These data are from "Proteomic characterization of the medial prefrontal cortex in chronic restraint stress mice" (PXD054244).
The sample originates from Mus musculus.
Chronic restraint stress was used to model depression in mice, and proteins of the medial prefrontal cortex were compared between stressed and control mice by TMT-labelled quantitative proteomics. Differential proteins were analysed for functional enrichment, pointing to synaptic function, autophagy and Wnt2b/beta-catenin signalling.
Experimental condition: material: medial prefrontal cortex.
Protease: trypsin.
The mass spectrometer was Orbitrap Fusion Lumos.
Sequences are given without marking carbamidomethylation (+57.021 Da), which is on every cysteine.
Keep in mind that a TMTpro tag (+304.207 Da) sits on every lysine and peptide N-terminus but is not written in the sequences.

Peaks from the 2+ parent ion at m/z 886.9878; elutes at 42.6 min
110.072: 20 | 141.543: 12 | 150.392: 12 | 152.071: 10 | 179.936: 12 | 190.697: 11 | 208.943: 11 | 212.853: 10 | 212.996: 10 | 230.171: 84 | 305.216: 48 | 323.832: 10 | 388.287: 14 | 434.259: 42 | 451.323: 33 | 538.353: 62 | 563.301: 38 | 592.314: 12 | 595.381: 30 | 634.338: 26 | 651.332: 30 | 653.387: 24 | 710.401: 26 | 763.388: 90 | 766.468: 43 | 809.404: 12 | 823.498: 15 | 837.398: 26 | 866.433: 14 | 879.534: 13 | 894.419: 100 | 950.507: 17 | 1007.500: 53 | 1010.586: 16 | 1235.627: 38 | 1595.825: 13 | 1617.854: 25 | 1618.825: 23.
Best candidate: EEAEMILDSK
Conf.: near certain, 99%
Modified residues: only the fixed ones
Mass error: +4.9 ppm
Matched intensity: 59%
Backbone bonds with an ion: 9 of 9
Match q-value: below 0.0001
Protein: Nesprin-1 (Syne1, Q6ZWR6)
Marked peaks:
110.072: 20 "unknown" | 141.543: 12 "unknown" | 150.392: 12 "unknown" | 152.071: 10 "unknown" | 179.936: 12 "unknown" | 190.697: 11 "unknown" | 208.943: 11 "unknown" | 212.853: 10 "unknown" | 212.996: 10 "unknown" | 230.171: 84 "unknown" | 305.216: 48 "intact tag" | 323.832: 10 "unknown" | 388.287: 14 "unknown" | 434.259: 42 "b1" | 451.323: 33 "y1" | 538.353: 62 "y2" | 563.301: 38 "b2" | 592.314: 12 "unknown" | 595.381: 30 "unknown" | 634.338: 26 "b3" | 651.332: 30 "unknown" | 653.387: 24 "y3" | 710.401: 26 "unknown" | 763.388: 90 "b4" | 766.468: 43 "y4" | 809.404: 12 "unknown" | 823.498: 15 "unknown" | 837.398: 26 "unknown" | 866.433: 14 "a5" | 879.534: 13 "y5" | 894.419: 100 "b5" | 950.507: 17 "unknown" | 1007.500: 53 "b6" | 1010.586: 16 "y6" | 1235.627: 38 "b8" | 1595.825: 13 "unknown" | 1617.854: 25 "unknown" | 1618.825: 23 "unknown".